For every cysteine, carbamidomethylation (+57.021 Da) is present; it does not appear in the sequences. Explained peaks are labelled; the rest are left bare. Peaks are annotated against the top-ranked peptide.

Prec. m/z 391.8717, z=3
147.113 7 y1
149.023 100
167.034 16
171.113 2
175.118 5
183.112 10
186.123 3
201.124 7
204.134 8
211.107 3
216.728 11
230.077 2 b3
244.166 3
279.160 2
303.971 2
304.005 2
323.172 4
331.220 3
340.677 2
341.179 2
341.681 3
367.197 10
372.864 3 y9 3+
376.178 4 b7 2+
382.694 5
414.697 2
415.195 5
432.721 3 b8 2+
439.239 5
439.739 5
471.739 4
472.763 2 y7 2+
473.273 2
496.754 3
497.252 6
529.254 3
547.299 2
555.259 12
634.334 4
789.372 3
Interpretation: GGDHRVELYK
P(correct): 0.90
Modifications: none
Elemental formula: C51H80N16O16
Monoisotopic mass: 1172.5938 Da
Intensity explained: 8%
Bond coverage: 5 of 9
Protein: Lysophosphatidylserine lipase ABHD12 (ABHD12, Q08DW9)
Precursor neutral mass: 1172.593 Da

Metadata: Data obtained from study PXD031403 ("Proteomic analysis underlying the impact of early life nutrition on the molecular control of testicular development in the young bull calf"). The sample originates from Bos taurus. Conditions of this sample: material: testes parenchyma. Proteins were cut into peptides with trypsin. Data were collected with HCD fragmentation on Q Exactive.